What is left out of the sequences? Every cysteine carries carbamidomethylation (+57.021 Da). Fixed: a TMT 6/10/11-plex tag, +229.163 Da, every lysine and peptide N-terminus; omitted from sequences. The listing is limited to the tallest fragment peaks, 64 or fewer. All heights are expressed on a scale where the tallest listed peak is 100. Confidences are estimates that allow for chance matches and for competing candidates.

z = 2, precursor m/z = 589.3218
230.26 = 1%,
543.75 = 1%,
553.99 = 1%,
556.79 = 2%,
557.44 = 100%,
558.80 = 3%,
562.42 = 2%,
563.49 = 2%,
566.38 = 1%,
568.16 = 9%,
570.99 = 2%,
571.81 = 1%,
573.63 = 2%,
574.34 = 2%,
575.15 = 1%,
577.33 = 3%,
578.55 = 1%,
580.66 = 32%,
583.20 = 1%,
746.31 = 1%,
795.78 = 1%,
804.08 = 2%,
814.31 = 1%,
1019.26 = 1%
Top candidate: AVQAM[Oxidation]WAR
Estimated confidence: possible, 60%
Measured neutral mass: 1176.629 Da
Ion assignments: {"580.66": "p-18(2+)"}

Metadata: The analysed material came from Homo sapiens. Sample conditions: run type: fraction series; material: hiPSC-derived pancreatic endocrine cells and adult pancreatic islets (mixed in TMT pool); extract: basic pH reversed-phase peptide fraction. Digestion of the proteins employed trypsin. Which instrument and fragmentation? Orbitrap Fusion and CID. Fragment masses are of low resolution, good to about 0.5 m/z.